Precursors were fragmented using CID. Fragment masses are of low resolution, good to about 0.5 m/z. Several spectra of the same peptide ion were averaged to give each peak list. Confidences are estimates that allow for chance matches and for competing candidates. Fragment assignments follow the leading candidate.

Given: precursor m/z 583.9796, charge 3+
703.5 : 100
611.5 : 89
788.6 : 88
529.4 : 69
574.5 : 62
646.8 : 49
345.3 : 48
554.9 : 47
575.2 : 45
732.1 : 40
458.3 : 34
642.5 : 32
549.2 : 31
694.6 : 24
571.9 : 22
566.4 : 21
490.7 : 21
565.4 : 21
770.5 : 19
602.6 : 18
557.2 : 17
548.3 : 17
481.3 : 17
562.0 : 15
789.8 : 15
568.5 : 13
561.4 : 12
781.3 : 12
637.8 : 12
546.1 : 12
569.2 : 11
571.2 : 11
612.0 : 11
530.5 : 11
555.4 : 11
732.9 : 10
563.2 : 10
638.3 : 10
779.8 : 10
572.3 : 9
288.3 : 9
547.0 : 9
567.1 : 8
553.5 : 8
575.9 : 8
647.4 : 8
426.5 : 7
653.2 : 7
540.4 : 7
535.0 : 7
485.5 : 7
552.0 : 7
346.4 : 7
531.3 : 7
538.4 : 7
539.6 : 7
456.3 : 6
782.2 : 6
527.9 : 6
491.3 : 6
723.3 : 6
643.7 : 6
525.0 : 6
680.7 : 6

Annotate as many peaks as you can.
y2	288.3
y3	345.3
y4	458.3
y9^2	485.5
b9^2	490.7
y5	529.4
y5+i	530.5
y10^2	549.2
b10^2	554.9
b11^2	611.5
y6	642.5
b12^2	646.8
b6	653.2
b13^2	703.5
b14^2	732.1
y7	770.5
b7	781.3
b7+i	782.2
b15^2	788.6

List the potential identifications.
- DVHDSVQAQQIALGLR [99%]

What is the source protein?
Probable 5-methyltetrahydropteroyltriglutamate--homocysteine methyltransferase (met26, Q9UT19), residues 578 to 593.